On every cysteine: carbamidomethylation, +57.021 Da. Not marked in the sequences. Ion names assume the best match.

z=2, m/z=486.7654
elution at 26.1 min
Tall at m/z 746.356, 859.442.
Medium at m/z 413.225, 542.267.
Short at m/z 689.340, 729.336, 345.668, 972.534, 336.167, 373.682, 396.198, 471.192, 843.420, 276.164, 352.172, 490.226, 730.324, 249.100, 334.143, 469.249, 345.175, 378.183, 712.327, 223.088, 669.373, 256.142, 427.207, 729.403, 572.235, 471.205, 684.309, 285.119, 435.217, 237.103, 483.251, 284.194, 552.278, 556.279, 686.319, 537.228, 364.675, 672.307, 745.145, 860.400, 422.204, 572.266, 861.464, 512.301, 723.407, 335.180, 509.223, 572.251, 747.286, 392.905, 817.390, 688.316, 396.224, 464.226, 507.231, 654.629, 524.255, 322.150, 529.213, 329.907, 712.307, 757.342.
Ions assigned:
- 276.164: y2
- 413.225: y3
- 542.267: y4
- 689.340: y5
- 345.175: y5++
- 746.356: y6
- 373.682: y6++
- 859.442: y7
- 284.194: b3
- 396.198: y3-NH3
- 524.255: y4-H2O
- 672.307: y5-NH3
- 336.167: y5-H2O++
- 729.336: y6-NH3
- 364.675: y6-H2O++
Peptide call: LLGFEHTR
How sure: almost certain
PTMs: none; Intensity explained: 71%; Bonds covered: 6 of 7; Neutral mass: 971.516 Da; Stretches of unproven order: T7-R8

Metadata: The sample is from Caulobacter vibrioides NA1000. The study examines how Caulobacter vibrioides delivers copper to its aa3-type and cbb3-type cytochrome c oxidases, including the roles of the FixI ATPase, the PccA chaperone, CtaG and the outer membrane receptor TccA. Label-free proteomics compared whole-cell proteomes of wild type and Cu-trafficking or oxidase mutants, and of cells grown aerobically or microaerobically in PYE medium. The sample: strain: NA1000; material: whole cells. Proteins were subjected to digestion with trypsin. Instrument used: timsTOF Pro.